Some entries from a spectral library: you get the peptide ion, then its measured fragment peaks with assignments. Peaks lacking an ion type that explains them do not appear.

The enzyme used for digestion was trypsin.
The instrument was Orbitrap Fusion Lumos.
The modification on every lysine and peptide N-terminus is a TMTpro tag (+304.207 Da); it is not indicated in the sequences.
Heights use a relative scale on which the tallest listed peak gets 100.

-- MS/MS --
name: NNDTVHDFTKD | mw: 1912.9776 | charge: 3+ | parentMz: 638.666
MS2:
[749.375, 100] <b_4>
[848.441, 86] <b_5>
[648.326, 69] <b_3>
[110.071, 65] <imm(H)>
[550.769, 64] <b_7 2+>
[305.214, 57] <tag ion>
[929.488, 51] <y_5>
[814.465, 47] <y_4>
[533.778, 40] <y_6 2+>
[667.395, 35] <y_3>
[566.347, 31] <y_2>
[820.450, 28] <a_5>
[731.365, 26] <b_4-H2O>
[1066.557, 25] <y_6>
[493.254, 20] <b_6 2+>
[796.451, 12] <y_4-H2O>
[419.260, 11] <b_1>
[533.300, 10] <b_2>
[632.664, 10] <precursor-H2O 3+>
P(correct): 99%

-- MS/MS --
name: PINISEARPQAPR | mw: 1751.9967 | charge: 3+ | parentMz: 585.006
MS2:
[398.232, 100] <y_7 2+>
[568.319, 88] <y_5>
[629.393, 78] <b_3>
[994.504, 69] <y_9-NH3>
[515.350, 30] <b_2>
[1221.633, 29] <y_11-NH3>
[255.145, 23] <y_2-NH3>
[305.214, 20] <tag ion>
[907.472, 19] <y_8-NH3>
[1011.533, 16] <y_9>
[579.002, 16] <precursor-H2O 3+>
[1107.586, 16] <y_10-NH3>
[958.553, 15] <b_6>
[619.834, 11] <y_11 2+>
[1334.714, 10] <y_12-NH3>
[272.171, 9] <y_2>
[829.509, 7] <b_5>
[297.156, 7] <int. PQA>
[284.664, 7] <y_5 2+>
[611.320, 7] <y_11-NH3 2+>
[343.209, 7] <y_3>
[1238.655, 6] <y_11>
[487.356, 6] <a_2>
[471.268, 6] <y_4>
[940.541, 4] <b_6-H2O>
[326.182, 4] <y_3-NH3>
[676.371, 4] <y_12 2+>
[1124.608, 4] <y_10>
[1351.751, 4] <y_12>
[601.398, 3] <a_3>
P(correct): 99%

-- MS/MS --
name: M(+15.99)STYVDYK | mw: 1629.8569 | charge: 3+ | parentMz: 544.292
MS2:
[451.320, 100] <y_1>
[136.076, 53] <imm(Y)>
[729.409, 48] <y_3>
[640.330, 44] <b_3>
[614.383, 38] <y_2>
[452.251, 35] <b_1>
[622.320, 31] <b_3-H2O>
[803.394, 30] <b_4>
[711.401, 15] <y_3-H2O>
[739.398, 14] <b_4-CH4SO>
[305.215, 14] <tag ion>
[775.398, 13] <a_4>
[576.333, 13] <b_3-CH4SO>
[828.480, 11] <y_4>
[539.284, 10] <b_2>
[1017.493, 9] <b_6>
[612.335, 8] <a_3>
[785.384, 8] <b_4-H2O>
[953.495, 5] <b_6-CH4SO>
[215.102, 5] <int. VD>
[307.695, 5] <y_2 2+>
P(correct): 99%